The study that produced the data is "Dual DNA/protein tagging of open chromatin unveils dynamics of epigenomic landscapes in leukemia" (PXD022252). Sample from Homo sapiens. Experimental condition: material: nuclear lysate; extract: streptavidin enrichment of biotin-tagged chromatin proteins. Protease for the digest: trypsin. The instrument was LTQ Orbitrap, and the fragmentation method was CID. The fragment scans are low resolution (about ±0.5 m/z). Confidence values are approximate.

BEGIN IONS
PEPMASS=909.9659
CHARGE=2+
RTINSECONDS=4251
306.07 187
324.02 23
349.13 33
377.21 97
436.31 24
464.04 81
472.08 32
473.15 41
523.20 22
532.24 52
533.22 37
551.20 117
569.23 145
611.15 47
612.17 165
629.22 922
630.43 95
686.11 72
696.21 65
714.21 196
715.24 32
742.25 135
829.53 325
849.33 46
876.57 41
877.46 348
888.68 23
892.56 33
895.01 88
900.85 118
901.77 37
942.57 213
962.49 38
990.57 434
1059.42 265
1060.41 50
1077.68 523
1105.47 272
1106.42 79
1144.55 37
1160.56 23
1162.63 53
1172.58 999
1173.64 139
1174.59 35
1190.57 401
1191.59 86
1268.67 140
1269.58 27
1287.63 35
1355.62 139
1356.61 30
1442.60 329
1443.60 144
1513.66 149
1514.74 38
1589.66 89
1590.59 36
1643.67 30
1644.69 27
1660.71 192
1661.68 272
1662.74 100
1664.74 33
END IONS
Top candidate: [+229.1629]-FSSYYLSLPPEMR
How sure: very strong, 99%
Mods: a TMT 6/10/11-plex tag on the N-terminus | Molecular formula: C82[13C]4H128N17[15N]O23S | Monoisotopic mass: 1817.9225 Da | Mass error: -2.9 ppm | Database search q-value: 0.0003 | Taxon: Homo sapiens | Order not shown by the fragments: P10-E11, M12-R13
Fragment assignments:
b8-H2O+	1172.58
y5+	629.22
b7+	1077.68
b6+	990.57
b8+	1190.57
b5+	877.46
y12+	1442.60
y7+	829.53
y9+	1105.47
b7-H2O+	1059.42
y8+	942.57
b4+	714.21
y2+	306.07
y5-NH3+	612.17
b11+	1513.66
y12+ iso1	1443.60
y10+	1268.67
y11+	1355.62
b8-H2O+ iso1	1173.64
y6+	742.25
precursor-H2O++	900.85
b3+	551.20
b1+	377.21
b8+ iso1	1191.59
b2+	464.04
y9+ iso1	1106.42
b4-H2O+	696.21
a8+	1162.63
y4+	532.24
b7-H2O+ iso1	1060.41
y5-H2O+	611.15
a5+	849.33
a6+	962.49
b11+ iso1	1514.74
b9+	1287.63
a1+	349.13
b4+ iso1	715.24
y11+ iso1	1356.61
a2+	436.31
a3+	523.20